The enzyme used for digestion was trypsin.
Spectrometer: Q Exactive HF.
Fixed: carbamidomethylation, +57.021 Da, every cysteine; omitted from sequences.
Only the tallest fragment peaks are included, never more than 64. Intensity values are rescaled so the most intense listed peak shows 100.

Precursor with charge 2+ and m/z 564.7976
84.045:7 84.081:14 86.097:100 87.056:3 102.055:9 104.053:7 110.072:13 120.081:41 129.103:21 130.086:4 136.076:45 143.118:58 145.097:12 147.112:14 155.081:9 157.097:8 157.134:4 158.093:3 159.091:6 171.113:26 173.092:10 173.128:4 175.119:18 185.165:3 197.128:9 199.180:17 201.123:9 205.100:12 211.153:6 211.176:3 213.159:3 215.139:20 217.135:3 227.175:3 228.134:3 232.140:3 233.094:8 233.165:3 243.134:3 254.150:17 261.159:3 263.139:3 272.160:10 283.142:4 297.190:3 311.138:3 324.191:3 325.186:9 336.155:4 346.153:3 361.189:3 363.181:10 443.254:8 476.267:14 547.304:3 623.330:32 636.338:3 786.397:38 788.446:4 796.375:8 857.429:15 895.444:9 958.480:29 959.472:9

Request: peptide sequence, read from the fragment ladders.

The precursor's neutral mass is 1127.581 Da, given m/z 564.7976 and charge 2+.

Reading the y ions from the C-terminus, with water plus a proton (19.018) as the start:
y1 175.119: +156.101 = R
y2 232.140: +57.021 = G
y3 363.181: +131.041 = M
y4 476.267: +113.086 = L/I
y5 623.330: +147.063 = F
y6 786.397: +163.067 = Y
y7 857.429: +71.032 = A
y8 958.480: +101.051 = T
Last y -> MH+ (whole peptide): 170.11 = a gap that may be A + V, or G + L/I (this step gives no order)

With a proton (1.007) as the starting point, the b ladder from the N-terminus reads:
b2 171.113: +170.106 = a gap that may be A + V, or G + L/I (this step gives no order)
b3 272.160: +101.047 = T

Result: <gap 170.106>TAYFLMGR, incomplete where a mass is shown. L stands for leucine or isoleucine, which have the same mass.

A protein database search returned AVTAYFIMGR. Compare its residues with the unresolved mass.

AV accounts for the 170.106 gap (calc. 170.106).
Calculated mass 1127.580 Da; observed 1127.581 Da.

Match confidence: 99%
Ion assignments:
immonium L/I: 86.097
immonium M: 104.053
immonium F: 120.081
immonium Y: 136.076
a2: 143.118
int. TA-CO: 145.097
int. TA-H2O: 155.081
y1-NH3: 158.093
b2: 171.113
int. TA: 173.092
int. VT-CO: 173.128
y1: 175.119
int. VT: 201.123
y2: 232.140
int. FI-CO: 233.165
b3-H2O: 254.150
int. FI: 261.159
b3: 272.160
int. YF-CO: 283.142
int. YF: 311.138
b4-H2O: 325.186
int. TAY: 336.155
y3-NH3: 346.153
y3: 363.181
y4: 476.267
y5: 623.330
y6: 786.397
y7: 857.429
y8: 958.480